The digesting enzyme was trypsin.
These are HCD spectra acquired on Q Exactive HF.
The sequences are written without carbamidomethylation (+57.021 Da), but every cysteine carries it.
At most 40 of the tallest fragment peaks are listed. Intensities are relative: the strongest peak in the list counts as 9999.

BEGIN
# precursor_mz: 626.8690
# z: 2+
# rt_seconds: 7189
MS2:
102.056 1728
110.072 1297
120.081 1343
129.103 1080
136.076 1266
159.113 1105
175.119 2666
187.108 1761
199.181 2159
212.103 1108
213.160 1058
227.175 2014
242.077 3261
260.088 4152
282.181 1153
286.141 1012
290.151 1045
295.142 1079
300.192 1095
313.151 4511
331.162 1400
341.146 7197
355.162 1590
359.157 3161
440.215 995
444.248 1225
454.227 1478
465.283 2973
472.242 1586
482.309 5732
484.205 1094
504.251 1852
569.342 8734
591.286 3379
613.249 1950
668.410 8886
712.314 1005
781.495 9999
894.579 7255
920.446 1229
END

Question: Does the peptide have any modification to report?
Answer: No modification to report.

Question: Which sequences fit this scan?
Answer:
#1 GDSVILVSPPIR (confidence 99%)

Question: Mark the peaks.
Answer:
175.119,y1
482.309,y4
569.342,y5
668.410,y6
781.495,y7
894.579,y8
260.088,b3
359.157,b4
472.242,b5
465.283,y4-NH3
242.077,b3-H2O
341.146,b4-H2O
454.227,b5-H2O
331.162,a4
444.248,a5
159.113,internal-SV-CO
187.108,internal-SV
199.181,internal-IL-CO
213.160,internal-VI
227.175,internal-IL
282.181,internal-SVI-H2O
300.192,internal-SVI

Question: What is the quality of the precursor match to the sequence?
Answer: Since the calculated m/z is 626.8666, the error works out to +3.8 ppm.